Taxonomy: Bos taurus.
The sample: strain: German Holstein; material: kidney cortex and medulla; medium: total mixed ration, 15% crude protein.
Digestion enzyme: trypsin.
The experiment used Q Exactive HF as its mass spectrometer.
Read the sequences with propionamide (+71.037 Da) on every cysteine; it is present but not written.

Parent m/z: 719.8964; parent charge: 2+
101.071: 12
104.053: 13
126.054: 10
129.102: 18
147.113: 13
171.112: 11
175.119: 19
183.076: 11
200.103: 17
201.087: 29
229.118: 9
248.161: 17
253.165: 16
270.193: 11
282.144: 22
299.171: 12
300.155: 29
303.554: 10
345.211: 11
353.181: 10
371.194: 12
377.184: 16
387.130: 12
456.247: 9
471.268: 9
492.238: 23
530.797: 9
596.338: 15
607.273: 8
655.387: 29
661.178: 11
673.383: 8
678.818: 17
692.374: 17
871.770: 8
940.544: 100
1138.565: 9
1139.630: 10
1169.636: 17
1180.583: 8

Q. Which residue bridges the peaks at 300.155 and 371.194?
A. Peak-to-peak difference 71.039; matches alanine (A), residue mass 71.037.

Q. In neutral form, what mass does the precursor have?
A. 1437.778 Da, i.e. (m/z − 1.00728) × 2.

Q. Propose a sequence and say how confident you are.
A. EAVAQPGLTVQPTK
Match confidence: 99%
Also possible: n/a

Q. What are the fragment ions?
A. {"imm Q": 101.071, "y1-H2O+": 129.102, "y1+": 147.113, "internal-AV": 171.112, "b2-H2O+": 183.076, "internal-AQ": 200.103, "b2+": 201.087, "y2+": 248.161, "b3-H2O+": 282.144, "internal-VAQ": 299.171, "b3+": 300.155, "y3+": 345.211, "b4-H2O+": 353.181, "b4+": 371.194, "y4-NH3+": 456.247, "internal-PGLTVQ": 596.338, "y13++": 655.387, "y6+": 673.383, "y9+": 940.544, "y11+": 1139.630}

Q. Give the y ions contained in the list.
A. y1, y2, y3, y6, y9, y11 and y13.

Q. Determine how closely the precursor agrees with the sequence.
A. The error is -3.1 ppm, given a calculated m/z of 719.8986.